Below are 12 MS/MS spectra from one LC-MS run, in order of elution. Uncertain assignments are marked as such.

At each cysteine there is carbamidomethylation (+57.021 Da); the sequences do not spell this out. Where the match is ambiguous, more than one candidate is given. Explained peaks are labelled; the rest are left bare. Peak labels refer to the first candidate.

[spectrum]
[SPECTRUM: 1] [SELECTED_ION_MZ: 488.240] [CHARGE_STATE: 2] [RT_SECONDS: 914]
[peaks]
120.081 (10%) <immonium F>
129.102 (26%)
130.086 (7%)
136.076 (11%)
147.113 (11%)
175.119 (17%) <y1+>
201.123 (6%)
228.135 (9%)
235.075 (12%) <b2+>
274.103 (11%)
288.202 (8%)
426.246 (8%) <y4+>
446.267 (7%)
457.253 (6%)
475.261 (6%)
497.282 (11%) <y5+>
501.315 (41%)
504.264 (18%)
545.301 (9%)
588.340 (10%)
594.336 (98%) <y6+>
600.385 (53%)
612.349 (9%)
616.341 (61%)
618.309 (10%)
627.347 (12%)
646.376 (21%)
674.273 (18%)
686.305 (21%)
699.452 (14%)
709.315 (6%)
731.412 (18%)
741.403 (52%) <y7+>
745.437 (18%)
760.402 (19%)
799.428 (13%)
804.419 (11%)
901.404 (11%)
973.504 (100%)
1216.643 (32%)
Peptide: SM(+15.99)FPAPPGR (prob. 99%)
Calculated monoisotopic mass: 974.4644 Da | Species: Chlamydomonas reinhardtii

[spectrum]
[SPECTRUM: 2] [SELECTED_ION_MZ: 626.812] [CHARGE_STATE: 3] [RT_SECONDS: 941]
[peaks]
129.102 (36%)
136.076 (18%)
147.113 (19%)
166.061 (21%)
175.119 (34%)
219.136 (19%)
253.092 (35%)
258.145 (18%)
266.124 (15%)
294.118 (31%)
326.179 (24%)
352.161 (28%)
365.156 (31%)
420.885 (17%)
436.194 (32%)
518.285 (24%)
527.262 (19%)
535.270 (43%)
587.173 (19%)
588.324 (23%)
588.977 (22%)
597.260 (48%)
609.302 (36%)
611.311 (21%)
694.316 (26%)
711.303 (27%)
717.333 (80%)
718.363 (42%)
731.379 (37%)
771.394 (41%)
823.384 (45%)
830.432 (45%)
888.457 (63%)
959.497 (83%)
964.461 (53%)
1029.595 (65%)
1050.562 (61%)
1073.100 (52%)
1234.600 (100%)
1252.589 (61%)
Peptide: no reliable match

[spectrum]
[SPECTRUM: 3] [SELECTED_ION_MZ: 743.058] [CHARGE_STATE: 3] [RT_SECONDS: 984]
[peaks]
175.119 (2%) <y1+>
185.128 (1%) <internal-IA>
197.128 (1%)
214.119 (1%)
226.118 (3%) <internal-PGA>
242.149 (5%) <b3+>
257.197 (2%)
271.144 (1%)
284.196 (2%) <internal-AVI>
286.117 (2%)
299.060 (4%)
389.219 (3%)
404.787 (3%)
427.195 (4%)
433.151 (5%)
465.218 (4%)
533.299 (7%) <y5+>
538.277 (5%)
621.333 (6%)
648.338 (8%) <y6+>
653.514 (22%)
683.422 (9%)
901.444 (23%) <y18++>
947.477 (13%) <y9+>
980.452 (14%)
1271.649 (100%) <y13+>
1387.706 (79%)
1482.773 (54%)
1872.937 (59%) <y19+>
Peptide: AAVIAGAHQHPGAVAVEDVTTGR (prob. 90%)
Calculated monoisotopic mass: 2226.1505 Da | Species: Chlamydomonas reinhardtii

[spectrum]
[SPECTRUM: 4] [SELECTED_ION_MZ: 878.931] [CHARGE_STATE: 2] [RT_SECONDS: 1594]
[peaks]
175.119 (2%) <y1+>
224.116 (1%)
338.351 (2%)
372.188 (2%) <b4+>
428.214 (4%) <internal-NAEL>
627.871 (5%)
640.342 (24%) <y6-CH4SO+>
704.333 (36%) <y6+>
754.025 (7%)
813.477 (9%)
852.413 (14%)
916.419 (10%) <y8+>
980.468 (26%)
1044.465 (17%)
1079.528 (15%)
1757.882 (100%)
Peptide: VSNAELVGAPDPADVM(+15.99)R (prob. 90%)
Calculated monoisotopic mass: 1755.8461 Da | Species: Chlamydomonas reinhardtii

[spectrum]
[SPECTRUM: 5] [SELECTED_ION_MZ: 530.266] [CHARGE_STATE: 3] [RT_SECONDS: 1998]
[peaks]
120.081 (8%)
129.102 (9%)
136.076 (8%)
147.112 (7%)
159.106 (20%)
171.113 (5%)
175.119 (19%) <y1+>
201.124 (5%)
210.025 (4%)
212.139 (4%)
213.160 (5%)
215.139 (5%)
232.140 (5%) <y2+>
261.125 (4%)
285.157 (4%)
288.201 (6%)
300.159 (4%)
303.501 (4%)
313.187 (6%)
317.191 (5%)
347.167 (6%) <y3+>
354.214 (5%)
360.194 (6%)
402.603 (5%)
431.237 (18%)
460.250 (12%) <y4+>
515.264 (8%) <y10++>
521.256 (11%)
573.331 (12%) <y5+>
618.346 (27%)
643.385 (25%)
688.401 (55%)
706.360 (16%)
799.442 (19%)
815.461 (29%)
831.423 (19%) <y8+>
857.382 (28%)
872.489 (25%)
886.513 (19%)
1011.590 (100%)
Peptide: ESELTPTGSNLLDGR (prob. 90%)
Calculated monoisotopic mass: 1587.7740 Da | Species: Chlamydomonas reinhardtii

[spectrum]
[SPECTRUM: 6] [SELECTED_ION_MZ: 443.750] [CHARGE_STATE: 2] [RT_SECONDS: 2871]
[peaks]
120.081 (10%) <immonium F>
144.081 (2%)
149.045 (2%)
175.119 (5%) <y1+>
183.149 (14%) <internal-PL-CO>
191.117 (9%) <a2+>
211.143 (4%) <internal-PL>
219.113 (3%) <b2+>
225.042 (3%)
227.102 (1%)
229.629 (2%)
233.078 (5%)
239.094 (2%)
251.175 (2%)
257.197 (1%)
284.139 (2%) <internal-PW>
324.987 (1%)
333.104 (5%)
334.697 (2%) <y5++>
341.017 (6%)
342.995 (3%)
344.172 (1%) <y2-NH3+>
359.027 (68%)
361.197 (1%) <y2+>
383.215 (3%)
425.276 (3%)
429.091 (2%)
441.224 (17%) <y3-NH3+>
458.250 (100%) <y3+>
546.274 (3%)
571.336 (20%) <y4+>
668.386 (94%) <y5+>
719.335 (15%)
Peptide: FAPLPWR (prob. 99%)
Calculated monoisotopic mass: 885.4861 Da | Species: Chlamydomonas reinhardtii

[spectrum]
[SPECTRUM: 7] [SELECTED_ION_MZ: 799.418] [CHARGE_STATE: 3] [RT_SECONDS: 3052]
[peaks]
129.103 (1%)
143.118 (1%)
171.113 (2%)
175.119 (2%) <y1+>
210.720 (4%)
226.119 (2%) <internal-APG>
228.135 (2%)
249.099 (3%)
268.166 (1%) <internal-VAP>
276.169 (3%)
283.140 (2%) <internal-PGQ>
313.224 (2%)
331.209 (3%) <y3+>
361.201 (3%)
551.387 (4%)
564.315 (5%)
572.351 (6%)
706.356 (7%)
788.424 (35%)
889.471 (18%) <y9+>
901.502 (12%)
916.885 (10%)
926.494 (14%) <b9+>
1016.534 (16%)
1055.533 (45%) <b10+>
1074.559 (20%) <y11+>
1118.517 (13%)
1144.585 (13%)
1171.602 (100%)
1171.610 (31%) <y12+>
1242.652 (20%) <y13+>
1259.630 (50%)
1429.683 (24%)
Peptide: DGNDKVLLAEVAPGQGETLASGVR (prob. 90%)
Calculated monoisotopic mass: 2395.2343 Da | Species: Chlamydomonas reinhardtii

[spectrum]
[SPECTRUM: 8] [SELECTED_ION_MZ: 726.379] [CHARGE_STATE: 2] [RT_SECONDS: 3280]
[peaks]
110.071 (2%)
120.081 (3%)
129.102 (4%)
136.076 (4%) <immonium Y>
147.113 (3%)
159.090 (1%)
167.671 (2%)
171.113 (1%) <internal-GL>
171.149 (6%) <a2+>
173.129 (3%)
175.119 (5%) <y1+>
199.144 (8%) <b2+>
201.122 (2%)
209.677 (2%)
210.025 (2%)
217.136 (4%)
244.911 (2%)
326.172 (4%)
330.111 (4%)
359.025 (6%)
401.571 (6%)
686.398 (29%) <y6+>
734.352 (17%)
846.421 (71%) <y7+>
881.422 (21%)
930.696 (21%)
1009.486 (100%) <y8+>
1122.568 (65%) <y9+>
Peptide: VVMLYCGLNNIR (prob. 99%)
Calculated monoisotopic mass: 1450.7425 Da | Species: Chlamydomonas reinhardtii

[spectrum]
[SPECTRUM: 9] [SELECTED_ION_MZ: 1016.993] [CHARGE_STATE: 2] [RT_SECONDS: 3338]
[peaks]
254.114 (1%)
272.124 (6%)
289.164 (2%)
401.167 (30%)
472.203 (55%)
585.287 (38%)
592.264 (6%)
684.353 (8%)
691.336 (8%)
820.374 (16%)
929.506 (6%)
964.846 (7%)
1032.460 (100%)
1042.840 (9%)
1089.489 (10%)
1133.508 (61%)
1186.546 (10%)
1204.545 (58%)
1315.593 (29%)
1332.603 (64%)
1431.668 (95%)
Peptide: none found

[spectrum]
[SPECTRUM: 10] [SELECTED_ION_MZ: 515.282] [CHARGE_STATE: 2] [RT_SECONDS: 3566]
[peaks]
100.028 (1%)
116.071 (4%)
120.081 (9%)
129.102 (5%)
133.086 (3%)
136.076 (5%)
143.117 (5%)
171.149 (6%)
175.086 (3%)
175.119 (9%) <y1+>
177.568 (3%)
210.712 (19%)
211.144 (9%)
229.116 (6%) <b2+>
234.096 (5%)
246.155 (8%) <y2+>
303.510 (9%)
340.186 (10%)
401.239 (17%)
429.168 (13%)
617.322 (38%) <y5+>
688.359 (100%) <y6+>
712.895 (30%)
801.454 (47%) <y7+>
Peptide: DLLAELEAR (prob. 80%); DLLAEIEAR (prob. 15%)
The sequence fits with Ile and with Leu.

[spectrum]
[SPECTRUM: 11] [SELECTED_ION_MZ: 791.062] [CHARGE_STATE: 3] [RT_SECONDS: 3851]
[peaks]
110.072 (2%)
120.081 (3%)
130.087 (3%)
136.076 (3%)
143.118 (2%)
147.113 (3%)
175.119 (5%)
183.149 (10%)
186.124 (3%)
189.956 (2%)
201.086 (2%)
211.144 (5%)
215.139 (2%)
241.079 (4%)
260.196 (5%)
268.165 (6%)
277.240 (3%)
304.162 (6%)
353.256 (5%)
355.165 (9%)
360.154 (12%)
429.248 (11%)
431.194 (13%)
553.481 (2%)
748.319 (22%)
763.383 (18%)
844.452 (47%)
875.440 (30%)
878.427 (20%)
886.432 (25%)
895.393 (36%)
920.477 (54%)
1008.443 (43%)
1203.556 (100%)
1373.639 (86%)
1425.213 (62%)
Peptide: not identified

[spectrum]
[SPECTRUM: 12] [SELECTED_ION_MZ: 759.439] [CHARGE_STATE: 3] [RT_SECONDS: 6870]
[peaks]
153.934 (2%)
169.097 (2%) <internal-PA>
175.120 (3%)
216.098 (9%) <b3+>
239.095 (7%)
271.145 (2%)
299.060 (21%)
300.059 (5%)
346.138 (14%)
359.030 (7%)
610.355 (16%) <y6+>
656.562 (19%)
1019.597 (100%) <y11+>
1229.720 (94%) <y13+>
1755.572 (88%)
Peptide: SGAIYTLDLLPLPAVAALAAHAK (prob. 60%)

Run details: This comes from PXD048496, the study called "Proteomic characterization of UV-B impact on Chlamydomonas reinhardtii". Species sampled: Chlamydomonas reinhardtii. Experimental condition: material: cells, membrane-enriched pellet; treatment: UV-B; time: 16 h; medium: High Salt Medium. Proteins were proteolysed with trypsin. Spectra were acquired on Q Exactive HF.